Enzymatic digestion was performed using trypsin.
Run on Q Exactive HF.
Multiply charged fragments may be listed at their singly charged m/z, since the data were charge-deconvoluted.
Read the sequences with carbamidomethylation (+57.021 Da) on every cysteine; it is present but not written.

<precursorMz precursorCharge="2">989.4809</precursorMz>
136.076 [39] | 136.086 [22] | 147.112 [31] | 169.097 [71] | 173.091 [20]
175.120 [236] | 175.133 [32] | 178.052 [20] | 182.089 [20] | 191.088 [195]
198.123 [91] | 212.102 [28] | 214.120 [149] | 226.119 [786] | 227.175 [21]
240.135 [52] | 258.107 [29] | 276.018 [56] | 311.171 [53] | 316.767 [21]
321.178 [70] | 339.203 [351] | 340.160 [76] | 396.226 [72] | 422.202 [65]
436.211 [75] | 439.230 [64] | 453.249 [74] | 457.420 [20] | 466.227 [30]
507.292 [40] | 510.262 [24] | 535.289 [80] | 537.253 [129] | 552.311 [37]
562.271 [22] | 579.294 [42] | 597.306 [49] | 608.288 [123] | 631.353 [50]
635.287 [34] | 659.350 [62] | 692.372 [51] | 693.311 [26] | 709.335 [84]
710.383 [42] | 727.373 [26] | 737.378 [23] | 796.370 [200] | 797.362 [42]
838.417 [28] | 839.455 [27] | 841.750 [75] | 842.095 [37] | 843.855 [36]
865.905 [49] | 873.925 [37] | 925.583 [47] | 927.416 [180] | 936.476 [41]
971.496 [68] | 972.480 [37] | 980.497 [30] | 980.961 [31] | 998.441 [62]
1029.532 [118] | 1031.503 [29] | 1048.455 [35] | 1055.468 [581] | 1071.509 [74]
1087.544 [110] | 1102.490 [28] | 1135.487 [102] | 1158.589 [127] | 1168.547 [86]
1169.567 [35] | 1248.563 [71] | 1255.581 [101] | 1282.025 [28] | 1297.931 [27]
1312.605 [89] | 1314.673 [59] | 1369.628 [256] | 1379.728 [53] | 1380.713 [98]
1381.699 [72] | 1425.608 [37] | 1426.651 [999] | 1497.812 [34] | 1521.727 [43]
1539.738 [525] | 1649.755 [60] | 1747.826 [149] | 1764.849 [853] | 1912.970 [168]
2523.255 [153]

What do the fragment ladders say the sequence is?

A neutral mass of 1976.947 Da follows from the precursor at m/z 989.4809 with charge 2+.

Reading the y ions from the C-terminus, with water plus a proton (19.018) as the start:
y1 147.112: +128.094 = K
y3 321.178: +174.066 = tentatively S + S
y4 436.211: +115.033 = D
y5 537.253: +101.042 = T
y6 608.288: +71.035 = A
y7 709.335: +101.047 = T
y8 796.370: +87.035 = S
y9 927.416: +131.046 = M
y10 998.441: +71.025 = A
y11 1055.468: +57.027 = G
y12 1168.547: +113.079 = L/I
y13 1255.581: +87.034 = S
y14 1312.605: +57.024 = G
y15 1369.628: +57.023 = G
y16 1426.651: +57.023 = G
y17 1539.738: +113.087 = L/I
y19 1764.849: +225.111 = a gap that fits P + Q (order open)
What is left from the last y ion to MH+: 213.11 = a gap that fits G + R, or N + V (order open)

The b ladder begins at 1.007 (a proton) and is read from the N-terminus:
b2 214.120: +213.113 = a gap that fits G + R, or N + V (order open)
b3 311.171: +97.051 = P
b4 439.230: +128.059 = Q
b5 552.311: +113.081 = L/I
b 980.497: +428.186 = a gap that this step does not resolve

That gives <gap 213.113>PQLGGGSLGAMSTATD<gap 174.066>K; these steps do not settle the rest. Each L may be isoleucine.

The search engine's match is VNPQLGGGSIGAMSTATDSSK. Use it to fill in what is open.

213.113 Da is VN, whose residues add up to 213.111.
174.066 Da is SS, whose residues add up to 174.064.
Its calculated mass is 1976.947 Da, and the precursor gives 1976.947.

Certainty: 99%
Matched peaks: 147.112 = y1, 173.091 = int TA, 198.123 = int PQ-CO, 212.102 = int NP, 214.120 = b2, 226.119 = int PQ, 311.171 = b3, 321.178 = y3, 339.203 = int PQL, 340.160 = int NPQ, 396.226 = int PQLG, 422.202 = b4-NH3, 436.211 = y4, 439.230 = b4, 453.249 = int NPQL, 535.289 = b5-NH3, 537.253 = y5, 552.311 = b5, 608.288 = y6, 709.335 = y7, 796.370 = y8, 873.925 = y19-H2O^2+, 927.416 = y9, 980.497 = b11, 980.961 = parent-NH3^2+, 998.441 = y10, 1055.468 = y11, 1168.547 = y12, 1255.581 = y13, 1312.605 = y14, 1369.628 = y15, 1426.651 = y16, 1521.727 = y17-H2O, 1539.738 = y17, 1649.755 = y18-H2O, 1747.826 = y19-NH3, 1764.849 = y19